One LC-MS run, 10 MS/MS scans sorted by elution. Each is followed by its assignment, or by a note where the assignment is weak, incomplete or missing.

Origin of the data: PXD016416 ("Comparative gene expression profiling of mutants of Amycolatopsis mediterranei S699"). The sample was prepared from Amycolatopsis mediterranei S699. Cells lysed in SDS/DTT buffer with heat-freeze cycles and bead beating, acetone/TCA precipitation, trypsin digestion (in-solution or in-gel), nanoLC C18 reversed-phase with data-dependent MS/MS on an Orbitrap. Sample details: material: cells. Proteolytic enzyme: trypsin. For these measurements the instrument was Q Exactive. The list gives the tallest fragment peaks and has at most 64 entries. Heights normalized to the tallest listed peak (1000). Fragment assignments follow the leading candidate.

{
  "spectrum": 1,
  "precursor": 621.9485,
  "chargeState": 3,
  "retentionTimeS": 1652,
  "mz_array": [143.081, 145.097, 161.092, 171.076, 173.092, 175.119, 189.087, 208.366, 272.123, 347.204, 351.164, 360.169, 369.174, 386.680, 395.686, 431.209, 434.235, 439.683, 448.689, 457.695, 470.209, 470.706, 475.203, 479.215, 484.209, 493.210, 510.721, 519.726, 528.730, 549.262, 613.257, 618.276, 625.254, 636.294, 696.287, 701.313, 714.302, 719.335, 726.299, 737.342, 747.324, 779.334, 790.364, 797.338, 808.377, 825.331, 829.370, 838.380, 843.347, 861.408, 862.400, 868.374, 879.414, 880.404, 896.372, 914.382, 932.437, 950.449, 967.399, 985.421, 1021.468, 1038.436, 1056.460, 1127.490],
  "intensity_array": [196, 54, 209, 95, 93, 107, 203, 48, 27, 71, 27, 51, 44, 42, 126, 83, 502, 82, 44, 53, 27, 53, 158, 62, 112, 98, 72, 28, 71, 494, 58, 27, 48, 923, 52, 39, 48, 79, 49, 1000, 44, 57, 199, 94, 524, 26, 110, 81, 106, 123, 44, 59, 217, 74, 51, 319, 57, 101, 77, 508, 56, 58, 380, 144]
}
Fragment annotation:
| m/z | ion |
|---|---|
| 143.081 | int. AA |
| 145.097 | int. AT-CO |
| 161.092 | a2 |
| 171.076 | b2-H2O |
| 173.092 | int. AT |
| 175.119 | y1 |
| 189.087 | b2 |
| 272.123 | b3-H2O |
| 347.204 | y3 |
| 360.169 | y7-H2O++ |
| 369.174 | y7++ |
| 395.686 | y8-H2O++ |
| 431.209 | y9-H2O++ |
| 434.235 | y4 |
| 448.689 | b9-H2O++ |
| 457.695 | b9++ |
| 484.209 | b10-H2O++ |
| 493.210 | b10++ |
| 519.726 | b11-H2O++ |
| 528.730 | b11++ |
| 549.262 | y5 |
| 613.257 | b6 |
| 636.294 | y6 |
| 696.287 | b7-H2O |
| 714.302 | b7 |
| 719.335 | y7-H2O |
| 737.342 | y7 |
| 779.334 | y16-NH3++ |
| 790.364 | y8-H2O |
| 808.377 | y8 |
| 825.331 | b8-H2O |
| 829.370 | y17-H2O++ |
| 838.380 | y17++ |
| 843.347 | b8 |
| 861.408 | y9-H2O |
| 879.414 | y9 |
| 896.372 | b9-H2O |
| 914.382 | b9 |
| 932.437 | y10-H2O |
| 950.449 | y10 |
| 985.421 | b10 |
| 1056.460 | b11 |
| 1127.490 | b12 |
Matches:
#1 STTGEHTEAAAATSDSTAR (high)
PTMs: none | Cleavages seen: 13 of 18 | Specificity: one end was not made by the enzyme

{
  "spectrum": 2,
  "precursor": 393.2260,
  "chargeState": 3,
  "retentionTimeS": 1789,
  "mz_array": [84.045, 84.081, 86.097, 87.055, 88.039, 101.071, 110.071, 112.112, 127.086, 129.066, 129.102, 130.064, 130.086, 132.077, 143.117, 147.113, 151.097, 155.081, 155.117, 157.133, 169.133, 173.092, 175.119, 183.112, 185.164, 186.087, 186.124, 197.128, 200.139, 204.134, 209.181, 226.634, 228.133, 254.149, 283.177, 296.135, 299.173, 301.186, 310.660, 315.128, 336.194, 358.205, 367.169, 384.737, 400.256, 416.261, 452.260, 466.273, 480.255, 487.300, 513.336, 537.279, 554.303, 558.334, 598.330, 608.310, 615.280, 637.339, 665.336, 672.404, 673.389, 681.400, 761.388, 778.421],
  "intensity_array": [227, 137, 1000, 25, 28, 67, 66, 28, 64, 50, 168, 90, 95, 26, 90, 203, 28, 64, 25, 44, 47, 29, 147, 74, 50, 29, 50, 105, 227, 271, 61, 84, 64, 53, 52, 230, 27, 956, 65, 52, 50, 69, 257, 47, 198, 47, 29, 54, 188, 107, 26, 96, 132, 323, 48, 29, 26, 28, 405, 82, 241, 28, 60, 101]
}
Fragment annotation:
| m/z | ion |
|---|---|
| 84.045 | imm Q-NH3 |
| 84.081 | imm K-NH3 |
| 86.097 | imm L/I |
| 101.071 | imm Q |
| 110.071 | imm H |
| 127.086 | int. PG-CO |
| 129.102 | y1-H2O |
| 130.086 | y1-NH3 |
| 147.113 | y1 |
| 151.097 | y3++ |
| 155.081 | int. PG |
| 169.133 | int. VP-CO |
| 186.087 | int. GQ |
| 186.124 | y2-H2O |
| 197.128 | int. VP |
| 204.134 | y2 |
| 254.149 | int. VPG |
| 283.177 | y3-H2O |
| 296.135 | b2 |
| 299.173 | int. IGQ |
| 301.186 | y3 |
| 367.169 | b3 |
| 400.256 | y4 |
| 452.260 | a4 |
| 480.255 | b4 |
| 513.336 | y5 |
| 537.279 | b5 |
| 637.339 | a6 |
| 665.336 | b6 |
| 761.388 | b7-NH3 |
| 778.421 | b7 |
Matches:
#1 [+57.0215]-THAIGQIVPGK (low)
#2 TH[+57.0215]AIGQIVPGK (very low)
The fragments leave the site open.

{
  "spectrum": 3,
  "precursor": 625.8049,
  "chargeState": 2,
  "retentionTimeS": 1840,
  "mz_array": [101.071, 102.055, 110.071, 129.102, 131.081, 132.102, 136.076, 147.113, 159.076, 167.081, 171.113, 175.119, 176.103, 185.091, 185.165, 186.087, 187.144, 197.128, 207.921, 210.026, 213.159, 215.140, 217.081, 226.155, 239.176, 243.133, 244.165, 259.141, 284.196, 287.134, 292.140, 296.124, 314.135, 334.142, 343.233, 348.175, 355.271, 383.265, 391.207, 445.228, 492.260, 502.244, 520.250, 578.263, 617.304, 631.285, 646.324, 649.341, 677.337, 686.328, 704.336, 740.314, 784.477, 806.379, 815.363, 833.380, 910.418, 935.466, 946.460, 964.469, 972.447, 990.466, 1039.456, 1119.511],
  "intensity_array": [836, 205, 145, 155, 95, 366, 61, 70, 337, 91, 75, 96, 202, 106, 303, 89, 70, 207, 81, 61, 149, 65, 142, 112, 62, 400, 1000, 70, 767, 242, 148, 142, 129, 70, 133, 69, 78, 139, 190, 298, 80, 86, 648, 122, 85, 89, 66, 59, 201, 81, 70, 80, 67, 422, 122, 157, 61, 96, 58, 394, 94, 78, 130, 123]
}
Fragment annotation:
| m/z | ion |
|---|---|
| 101.071 | imm Q |
| 102.055 | imm E |
| 110.071 | imm H |
| 131.081 | a2 |
| 132.102 | y1 |
| 159.076 | b2 |
| 243.133 | y2-H2O |
| 259.141 | a3 |
| 287.134 | b3 |
| 292.140 | int. PGH |
| 296.124 | int. EPS-H2O |
| 314.135 | int. EPS |
| 348.175 | y3 |
| 391.207 | int. PGHV |
| 445.228 | y4 |
| 520.250 | int. PGHVE |
| 578.263 | b6 |
| 617.304 | int. PGHVEP |
| 649.341 | a7 |
| 677.337 | b7 |
| 806.379 | b8 |
| 946.460 | y9-H2O |
| 964.469 | y9 |
| 972.447 | b10-H2O |
| 990.466 | b10 |
| 1119.511 | b11 |
Matches:
#1 TGQPGHVEPSEI (high)
PTMs: none | Cleavages seen: 8 of 11 | Specificity: one end was not made by the enzyme

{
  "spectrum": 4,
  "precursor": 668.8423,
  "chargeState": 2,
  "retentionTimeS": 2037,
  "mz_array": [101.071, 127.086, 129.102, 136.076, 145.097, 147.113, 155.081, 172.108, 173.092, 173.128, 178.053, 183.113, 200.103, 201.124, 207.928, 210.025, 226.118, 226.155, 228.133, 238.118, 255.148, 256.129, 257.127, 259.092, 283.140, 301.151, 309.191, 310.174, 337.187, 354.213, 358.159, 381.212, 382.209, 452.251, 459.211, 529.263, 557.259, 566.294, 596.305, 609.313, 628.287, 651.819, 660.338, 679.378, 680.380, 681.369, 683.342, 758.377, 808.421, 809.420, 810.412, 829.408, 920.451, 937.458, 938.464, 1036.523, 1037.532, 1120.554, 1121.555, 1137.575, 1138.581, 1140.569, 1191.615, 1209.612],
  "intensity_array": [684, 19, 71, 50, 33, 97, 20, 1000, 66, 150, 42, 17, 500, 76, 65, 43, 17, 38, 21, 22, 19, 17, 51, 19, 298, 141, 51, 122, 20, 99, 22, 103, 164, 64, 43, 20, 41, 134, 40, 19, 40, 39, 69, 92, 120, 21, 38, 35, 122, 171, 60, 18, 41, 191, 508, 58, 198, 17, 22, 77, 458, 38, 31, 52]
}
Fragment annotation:
| m/z | ion |
|---|---|
| 101.071 | a1 |
| 129.102 | y1-H2O |
| 136.076 | imm Y |
| 145.097 | int. AT-CO |
| 147.113 | y1 |
| 155.081 | int. AT-H2O |
| 172.108 | a2 |
| 173.092 | int. AT |
| 173.128 | int. TV-CO |
| 183.113 | int. TV-H2O |
| 200.103 | b2 |
| 201.124 | int. TV |
| 228.133 | int. IN |
| 257.127 | int. NAA |
| 259.092 | int. EE |
| 283.140 | b3-H2O |
| 301.151 | b3 |
| 310.174 | y2 |
| 358.159 | int. VEE |
| 381.212 | y3 |
| 382.209 | b4-H2O |
| 452.251 | y4 |
| 459.211 | int. TVEE |
| 529.263 | b5 |
| 566.294 | y5 |
| 596.305 | y11-NH3++ |
| 660.338 | precursor-NH3++ |
| 679.378 | y6 |
| 808.421 | y7 |
| 920.451 | y8-NH3 |
| 937.458 | y8 |
| 938.464 | b9-H2O |
| 1036.523 | y9 |
| 1120.554 | y10-NH3 |
| 1121.555 | y10-NH3 iso1 |
| 1137.575 | y10 |
Matches:
#1 [+57.0215]-AATVEEINAAYK (medium)

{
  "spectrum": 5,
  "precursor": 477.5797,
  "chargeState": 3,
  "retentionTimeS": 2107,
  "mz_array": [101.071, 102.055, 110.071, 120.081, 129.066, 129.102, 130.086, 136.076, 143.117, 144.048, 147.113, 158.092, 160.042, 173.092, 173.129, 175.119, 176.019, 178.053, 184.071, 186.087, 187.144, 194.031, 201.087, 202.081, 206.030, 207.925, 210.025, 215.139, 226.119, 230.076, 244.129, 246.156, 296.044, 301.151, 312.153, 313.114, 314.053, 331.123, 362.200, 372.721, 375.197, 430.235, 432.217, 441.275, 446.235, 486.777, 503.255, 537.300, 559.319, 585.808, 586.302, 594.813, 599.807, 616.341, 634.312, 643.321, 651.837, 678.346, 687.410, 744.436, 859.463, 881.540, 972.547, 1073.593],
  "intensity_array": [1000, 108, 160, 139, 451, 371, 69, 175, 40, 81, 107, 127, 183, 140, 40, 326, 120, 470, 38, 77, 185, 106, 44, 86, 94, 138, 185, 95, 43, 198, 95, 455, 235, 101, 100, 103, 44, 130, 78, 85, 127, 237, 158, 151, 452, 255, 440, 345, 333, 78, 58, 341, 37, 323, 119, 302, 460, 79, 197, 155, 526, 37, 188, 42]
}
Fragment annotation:
| m/z | ion |
|---|---|
| 101.071 | a2 |
| 129.066 | b2 |
| 158.092 | y1-NH3 |
| 175.119 | y1 |
| 186.087 | int. AN |
| 187.144 | int. TL-CO |
| 202.081 | int. ND-CO |
| 215.139 | int. TL |
| 230.076 | int. ND |
| 244.129 | int. DK |
| 246.156 | y2 |
| 313.114 | int. NDT-H2O |
| 331.123 | int. NDT |
| 372.721 | y6++ |
| 430.235 | y7++ |
| 432.217 | y3 |
| 486.777 | y8++ |
| 503.255 | y4 |
| 537.300 | y9++ |
| 585.808 | y10-H2O++ |
| 586.302 | y10-NH3++ |
| 594.813 | y10++ |
| 616.341 | y5 |
| 643.321 | y11-NH3++ |
| 651.837 | y11++ |
| 678.346 | y12-H2O++ |
| 744.436 | y6 |
| 859.463 | y7 |
| 972.547 | y8 |
| 1073.593 | y9 |
Matches:
#1 GANDTLDKLAE[+57.0215]AR (low)
#2 GANDTLDK[+57.0215]LAEAR (very low)
The fragments leave the site open.

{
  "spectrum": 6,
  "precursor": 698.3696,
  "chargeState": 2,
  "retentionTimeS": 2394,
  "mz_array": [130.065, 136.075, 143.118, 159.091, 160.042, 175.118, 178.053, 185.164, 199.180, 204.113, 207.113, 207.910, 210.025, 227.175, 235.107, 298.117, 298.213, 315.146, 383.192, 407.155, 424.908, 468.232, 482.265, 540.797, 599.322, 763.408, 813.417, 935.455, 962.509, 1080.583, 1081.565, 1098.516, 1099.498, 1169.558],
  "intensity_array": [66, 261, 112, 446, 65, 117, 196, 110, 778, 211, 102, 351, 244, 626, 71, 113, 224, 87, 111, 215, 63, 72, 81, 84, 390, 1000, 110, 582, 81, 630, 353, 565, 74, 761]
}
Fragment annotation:
| m/z | ion |
|---|---|
| 136.075 | imm Y |
| 175.118 | y1 |
| 199.180 | a2 |
| 207.113 | int. AY-CO |
| 227.175 | b2 |
| 235.107 | int. AY |
| 298.213 | b3 |
| 407.155 | int. AYD[+57.0215] |
| 468.232 | y8++ |
| 763.408 | y7 |
| 935.455 | y8 |
| 1098.516 | y9 |
| 1169.558 | y10 |
Matches:
#1 LIAYD[+57.0215]PYVSAAR (low)

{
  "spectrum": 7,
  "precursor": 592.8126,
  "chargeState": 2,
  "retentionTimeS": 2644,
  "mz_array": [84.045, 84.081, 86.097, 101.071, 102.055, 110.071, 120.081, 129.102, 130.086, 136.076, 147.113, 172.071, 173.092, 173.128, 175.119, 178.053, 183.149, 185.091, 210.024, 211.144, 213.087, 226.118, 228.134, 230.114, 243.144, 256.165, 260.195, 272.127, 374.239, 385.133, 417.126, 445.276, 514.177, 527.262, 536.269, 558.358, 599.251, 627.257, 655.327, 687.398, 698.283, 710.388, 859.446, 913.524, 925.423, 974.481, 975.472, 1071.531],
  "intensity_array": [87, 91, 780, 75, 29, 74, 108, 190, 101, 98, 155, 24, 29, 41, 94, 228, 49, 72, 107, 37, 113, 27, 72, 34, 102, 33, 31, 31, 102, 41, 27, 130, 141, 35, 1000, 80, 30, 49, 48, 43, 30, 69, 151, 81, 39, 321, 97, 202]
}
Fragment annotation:
| m/z | ion |
|---|---|
| 84.045 | imm E-H2O |
| 84.081 | imm K-NH3 |
| 86.097 | imm L/I |
| 102.055 | imm E |
| 129.102 | y1-H2O |
| 130.086 | y1-NH3 |
| 147.113 | y1 |
| 183.149 | a2 |
| 185.091 | int. PD-CO |
| 211.144 | b2 |
| 213.087 | int. PD |
| 228.134 | int. NL |
| 260.195 | y2 |
| 374.239 | y3 |
| 385.133 | int. PDD[+57.0215] |
| 417.126 | int. DD[+57.0215]E |
| 445.276 | y4 |
| 514.177 | int. PDD[+57.0215]E |
| 527.262 | y9-H2O++ |
| 536.269 | y9++ |
| 558.358 | y5 |
| 627.257 | b5 |
| 687.398 | y6 |
| 859.446 | y7 |
| 925.423 | b8 |
| 974.481 | y8 |
| 1071.531 | y9 |
Matches:
#1 IPDD[+57.0215]ELANLK (medium)

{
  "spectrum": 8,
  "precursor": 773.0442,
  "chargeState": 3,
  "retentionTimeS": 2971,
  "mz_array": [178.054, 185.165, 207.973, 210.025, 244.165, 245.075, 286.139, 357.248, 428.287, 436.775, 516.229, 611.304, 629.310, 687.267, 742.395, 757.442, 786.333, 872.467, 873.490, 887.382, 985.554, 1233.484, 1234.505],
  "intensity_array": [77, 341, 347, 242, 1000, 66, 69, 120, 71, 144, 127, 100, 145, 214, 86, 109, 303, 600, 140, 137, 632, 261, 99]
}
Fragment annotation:
| m/z | ion |
|---|---|
| 244.165 | y2 |
| 245.075 | int. DE |
| 286.139 | int. GEV |
| 357.248 | y3 |
| 428.287 | y4 |
| 687.267 | b7 |
| 757.442 | y7 |
| 786.333 | b8 |
| 872.467 | y8 |
| 887.382 | b9 |
| 985.554 | y9 |
| 1233.484 | b13 |
Matches:
#1 GDGRN[+0.9840]GEVTSSDGVIDESLAIPK (medium)

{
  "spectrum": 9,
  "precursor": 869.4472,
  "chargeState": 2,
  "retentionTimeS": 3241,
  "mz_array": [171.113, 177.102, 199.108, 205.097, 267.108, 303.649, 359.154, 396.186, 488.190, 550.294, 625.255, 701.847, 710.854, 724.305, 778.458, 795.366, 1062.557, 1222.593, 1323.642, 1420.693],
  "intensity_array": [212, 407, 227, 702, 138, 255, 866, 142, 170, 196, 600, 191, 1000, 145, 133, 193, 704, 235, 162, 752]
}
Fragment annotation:
| m/z | ion |
|---|---|
| 171.113 | int. AV |
| 177.102 | a2 |
| 199.108 | int. PT |
| 205.097 | b2 |
| 267.108 | int. HE |
| 359.154 | y4 |
| 488.190 | y5 |
| 625.255 | y6 |
| 701.847 | y15-H2O++ |
| 710.854 | y15++ |
| 795.366 | y8 |
| 1222.593 | y13 |
| 1323.642 | y14 |
| 1420.693 | y15 |
Matches:
#1 GFIPTGGTVLAVHEPAGD (fairly high)
PTMs: none | Cleavages seen: 8 of 17 | Specificity: one end was not made by the enzyme

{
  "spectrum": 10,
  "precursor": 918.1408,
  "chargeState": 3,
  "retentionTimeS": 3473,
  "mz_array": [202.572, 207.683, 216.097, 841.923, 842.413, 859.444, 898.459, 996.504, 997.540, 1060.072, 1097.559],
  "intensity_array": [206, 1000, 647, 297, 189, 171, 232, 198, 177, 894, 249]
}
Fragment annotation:
| m/z | ion |
|---|---|
| 216.097 | b2 |
| 841.923 | y15++ |
| 842.413 | y7-NH3 |
| 859.444 | y7 |
| 898.459 | y16++ |
| 996.504 | y8 |
| 1060.072 | y19++ |
| 1097.559 | y9 |
Matches:
#1 TNSNTDPLLIGANETITHVNTQLER as its M+1 isotope (fairly high)
PTMs: none | Cleavages seen: 7 of 24